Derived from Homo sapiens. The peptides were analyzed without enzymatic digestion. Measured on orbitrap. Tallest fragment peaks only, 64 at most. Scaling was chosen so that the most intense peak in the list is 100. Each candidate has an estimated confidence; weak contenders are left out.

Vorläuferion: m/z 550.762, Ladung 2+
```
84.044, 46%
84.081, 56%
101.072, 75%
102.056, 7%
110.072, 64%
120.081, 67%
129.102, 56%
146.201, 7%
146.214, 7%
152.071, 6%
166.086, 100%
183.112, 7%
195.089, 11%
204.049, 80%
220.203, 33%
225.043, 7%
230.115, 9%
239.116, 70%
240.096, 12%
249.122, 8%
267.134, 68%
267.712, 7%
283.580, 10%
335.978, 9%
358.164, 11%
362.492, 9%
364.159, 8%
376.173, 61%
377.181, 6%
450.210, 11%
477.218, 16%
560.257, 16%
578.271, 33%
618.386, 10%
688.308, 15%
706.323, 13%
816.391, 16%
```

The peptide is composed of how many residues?
9 residues.

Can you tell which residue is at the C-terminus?
Phenylalanine, written F.

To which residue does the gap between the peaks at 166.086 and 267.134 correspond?
The distance between the peaks is 101.048, which fits the residue mass of threonine (T), 101.048.

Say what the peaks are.
mz,ion
166.09,y1 +F
267.13,y2 +T
239.12,b2 +TH
376.17,b3 +H
477.22,b4 +T
578.27,b5 +T
706.32,b6 +Q
249.12,y2-H2O
377.18,y3-H2O
358.16,b3-H2O
560.26,b5-H2O
688.31,b6-H2O
230.12,internal TQ
84.04,Q-NH3 immonium
101.07,Q immonium
110.07,H immonium
120.08,F immonium

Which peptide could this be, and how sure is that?
THHTTQQTF
Confidence in the match: 0.99